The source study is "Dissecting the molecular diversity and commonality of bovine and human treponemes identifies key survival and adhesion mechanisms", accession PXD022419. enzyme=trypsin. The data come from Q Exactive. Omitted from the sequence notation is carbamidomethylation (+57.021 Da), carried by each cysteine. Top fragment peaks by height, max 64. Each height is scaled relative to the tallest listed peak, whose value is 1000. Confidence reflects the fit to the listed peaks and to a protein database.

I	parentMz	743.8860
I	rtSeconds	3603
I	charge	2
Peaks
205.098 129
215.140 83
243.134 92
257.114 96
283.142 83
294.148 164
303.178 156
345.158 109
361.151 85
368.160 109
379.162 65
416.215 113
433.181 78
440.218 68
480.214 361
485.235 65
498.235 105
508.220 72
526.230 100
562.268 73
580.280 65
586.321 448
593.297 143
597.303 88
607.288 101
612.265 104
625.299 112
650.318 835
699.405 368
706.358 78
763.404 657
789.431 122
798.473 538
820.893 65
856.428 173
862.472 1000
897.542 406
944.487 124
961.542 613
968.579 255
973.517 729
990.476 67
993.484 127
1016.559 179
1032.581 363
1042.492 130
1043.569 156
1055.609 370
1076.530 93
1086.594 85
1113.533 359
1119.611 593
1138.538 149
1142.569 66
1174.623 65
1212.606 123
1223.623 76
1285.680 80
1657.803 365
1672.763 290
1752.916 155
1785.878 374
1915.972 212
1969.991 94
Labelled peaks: [(294.148, "y2"), (480.214, "y4"), (593.297, "y5"), (650.318, "y6"), (763.404, "y7"), (862.472, "y8"), (961.542, "y9"), (1032.581, "y10"), (1119.611, "y11"), (205.098, "b2"), (368.160, "b3"), (526.230, "b5"), (625.299, "b6"), (416.215, "y4-CH4SO"), (586.321, "y6-CH4SO"), (699.405, "y7-CH4SO"), (798.473, "y8-CH4SO"), (897.542, "y9-CH4SO"), (968.579, "y10-CH4SO"), (1055.609, "y11-CH4SO"), (508.220, "b5-H2O"), (607.288, "b6-H2O"), (706.358, "b7-H2O"), (498.235, "a5"), (597.303, "a6"), (379.162, "internal GYSA")]
Proposed peptide: FGYSAVVLGLGEM(+15.99)K, 0.99
PTMs: oxidation on M13
Elemental formula: C68H107N15O20S
Calculated monoisotopic mass: 1485.7538 Da
Precursor mass error: +2.5 ppm
From protein: Large ribosomal subunit protein uL3 (rplC, A0A0B7H2S9)
Location: 43-56